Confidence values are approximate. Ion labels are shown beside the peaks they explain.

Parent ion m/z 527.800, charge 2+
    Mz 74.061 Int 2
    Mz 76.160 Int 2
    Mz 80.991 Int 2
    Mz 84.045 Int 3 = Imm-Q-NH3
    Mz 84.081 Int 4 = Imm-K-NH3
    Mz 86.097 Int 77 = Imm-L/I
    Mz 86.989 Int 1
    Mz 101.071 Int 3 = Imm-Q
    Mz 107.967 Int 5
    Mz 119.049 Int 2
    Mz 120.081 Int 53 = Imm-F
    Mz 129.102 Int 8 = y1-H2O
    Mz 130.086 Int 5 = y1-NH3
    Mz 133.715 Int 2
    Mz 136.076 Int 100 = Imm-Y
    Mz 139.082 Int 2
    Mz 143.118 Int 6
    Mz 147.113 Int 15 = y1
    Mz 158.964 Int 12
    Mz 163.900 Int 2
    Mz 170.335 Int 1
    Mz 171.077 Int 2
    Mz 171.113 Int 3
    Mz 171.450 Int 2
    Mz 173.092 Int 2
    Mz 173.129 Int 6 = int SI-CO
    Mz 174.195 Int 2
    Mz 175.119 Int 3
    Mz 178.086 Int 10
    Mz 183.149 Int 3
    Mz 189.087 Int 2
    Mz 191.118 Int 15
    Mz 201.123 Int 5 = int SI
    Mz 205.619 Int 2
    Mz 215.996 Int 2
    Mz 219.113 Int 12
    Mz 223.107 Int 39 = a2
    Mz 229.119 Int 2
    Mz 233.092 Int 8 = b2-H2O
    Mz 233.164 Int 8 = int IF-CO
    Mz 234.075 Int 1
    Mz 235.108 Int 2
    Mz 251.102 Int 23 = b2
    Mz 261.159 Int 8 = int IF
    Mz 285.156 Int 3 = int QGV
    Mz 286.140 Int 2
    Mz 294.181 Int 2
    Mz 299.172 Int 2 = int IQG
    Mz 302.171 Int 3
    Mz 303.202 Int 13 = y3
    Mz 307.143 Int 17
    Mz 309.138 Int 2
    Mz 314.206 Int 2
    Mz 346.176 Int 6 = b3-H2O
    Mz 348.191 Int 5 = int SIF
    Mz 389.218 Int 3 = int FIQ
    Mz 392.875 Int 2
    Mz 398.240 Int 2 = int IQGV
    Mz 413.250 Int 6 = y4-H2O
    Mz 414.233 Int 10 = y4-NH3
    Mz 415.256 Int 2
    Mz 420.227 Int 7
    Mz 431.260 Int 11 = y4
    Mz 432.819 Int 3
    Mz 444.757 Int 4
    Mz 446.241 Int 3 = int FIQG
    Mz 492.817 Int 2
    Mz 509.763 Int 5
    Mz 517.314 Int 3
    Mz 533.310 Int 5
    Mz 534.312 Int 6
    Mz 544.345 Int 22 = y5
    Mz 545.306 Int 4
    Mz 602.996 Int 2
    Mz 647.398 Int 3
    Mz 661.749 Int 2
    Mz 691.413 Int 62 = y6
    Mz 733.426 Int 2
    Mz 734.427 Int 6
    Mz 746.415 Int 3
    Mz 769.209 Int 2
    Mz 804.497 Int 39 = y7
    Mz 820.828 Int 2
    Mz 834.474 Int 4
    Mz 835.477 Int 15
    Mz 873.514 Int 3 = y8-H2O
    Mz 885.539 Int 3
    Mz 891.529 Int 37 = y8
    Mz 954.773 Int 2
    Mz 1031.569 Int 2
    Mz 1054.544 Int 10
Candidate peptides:
1. YSIFIQGVK (secure, 99%)
Modified residues: none
Elemental formula: C51H79N11O13
Theoretical neutral mass: 1053.5859 Da
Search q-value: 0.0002
Species: Nitrososphaera viennensis
Residues the ladder does not order: G7-V8

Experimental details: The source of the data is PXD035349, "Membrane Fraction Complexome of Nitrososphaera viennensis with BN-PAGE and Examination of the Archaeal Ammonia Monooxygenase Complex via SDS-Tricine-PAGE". Biological source: Nitrososphaera viennensis EN76. Conditions of this sample: strain: EN76; material: membrane fraction; medium: freshwater medium with ammonium chloride and pyruvate; setting: continuous bioreactor culture; extract: n-dodecyl-beta-D-maltoside solubilised membrane proteins, gel bands. The proteins underwent trypsin digestion. What were the spectra measured on? Q Exactive HF. Multiply charged fragments may be listed at their singly charged m/z, since the data were charge-deconvoluted.